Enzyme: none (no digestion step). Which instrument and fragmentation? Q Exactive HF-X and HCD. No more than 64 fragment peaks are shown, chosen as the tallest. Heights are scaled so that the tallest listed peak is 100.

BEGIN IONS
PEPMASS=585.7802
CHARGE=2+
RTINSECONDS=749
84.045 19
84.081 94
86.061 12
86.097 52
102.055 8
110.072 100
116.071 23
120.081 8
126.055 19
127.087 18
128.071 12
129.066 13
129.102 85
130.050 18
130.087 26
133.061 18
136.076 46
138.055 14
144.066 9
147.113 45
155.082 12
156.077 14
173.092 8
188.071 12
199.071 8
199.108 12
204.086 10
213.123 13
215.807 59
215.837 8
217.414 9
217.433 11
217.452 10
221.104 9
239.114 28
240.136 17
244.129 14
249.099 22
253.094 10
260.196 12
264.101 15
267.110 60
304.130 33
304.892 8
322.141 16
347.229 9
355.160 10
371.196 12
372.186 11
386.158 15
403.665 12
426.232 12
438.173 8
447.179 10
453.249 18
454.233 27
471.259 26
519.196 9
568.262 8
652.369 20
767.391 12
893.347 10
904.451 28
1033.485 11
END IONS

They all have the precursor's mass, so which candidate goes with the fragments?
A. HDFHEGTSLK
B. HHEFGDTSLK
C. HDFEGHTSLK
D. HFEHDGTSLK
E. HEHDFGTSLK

Option E: HEHDFGTSLK. Count of matched b and y ions: 5 for A, 5 for B, 5 for C, 4 for D and 9 for E.

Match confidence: near certain, 99%
Peak identities: 110.07 Imm-H, 84.08 Imm-K-17, 129.10 y1-18, 267.11 b2, 86.10 Imm-L/I, 147.11 y1, 239.11 a2, 904.45 y8, 130.09 y1-17, 249.10 b2-18, 652.37 y6, 84.05 Imm-E-18, 386.16 b3-18, 403.67 b7-18(2+), 260.20 y2, 767.39 y7, 1033.49 y9, 447.18 b8-18(2+), 893.35 b8-18, 519.20 b4, 347.23 y3, 120.08 Imm-F, 102.06 Imm-E